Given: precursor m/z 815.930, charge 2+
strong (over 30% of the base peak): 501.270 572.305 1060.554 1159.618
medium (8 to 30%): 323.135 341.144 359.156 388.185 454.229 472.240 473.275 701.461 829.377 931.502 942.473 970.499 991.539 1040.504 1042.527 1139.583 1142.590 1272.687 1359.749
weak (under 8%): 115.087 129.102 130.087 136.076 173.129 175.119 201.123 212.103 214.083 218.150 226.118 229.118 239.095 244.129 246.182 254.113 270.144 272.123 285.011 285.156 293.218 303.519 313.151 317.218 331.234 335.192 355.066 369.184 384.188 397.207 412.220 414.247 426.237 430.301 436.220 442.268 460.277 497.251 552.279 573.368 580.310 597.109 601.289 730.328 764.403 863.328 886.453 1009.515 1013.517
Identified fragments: 218.150: y2; 331.234: y3; 460.277: y4; 573.368: y5; 701.461: y6; 931.502: y8; 1060.554: y9; 1159.618: y10; 580.310: y10²⁺; 1272.687: y11; 1359.749: y12; 272.123: b3; 359.156: b4; 472.240: b5; 129.102: y1-H2O; 130.087: y1-NH3; 201.123: y2-NH3; 442.268: y4-H2O; 1042.527: y9-H2O; 1142.590: y10-NH3; 254.113: b3-H2O; 341.144: b4-H2O; 454.229: b5-H2O; 1040.504: b10-H2O; 244.129: a3; 229.118: internal-VE
Sequence: (fo)-VGSSLVEDDKIELAK, 0.90
Modified residues: formylation on the N-terminus; Bond coverage: 10 of 14; Measured neutral mass: 1629.845 Da; Order taken from the database: V1-S3, A14-K15

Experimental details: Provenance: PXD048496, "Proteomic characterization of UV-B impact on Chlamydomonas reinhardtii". The biological material was derived from Chlamydomonas reinhardtii. Sample conditions: material: cells, membrane-enriched pellet; treatment: control (UV-B blocked); time: 16 h; medium: High Salt Medium. Digestion enzyme: trypsin. The peptides were measured on Q Exactive HF.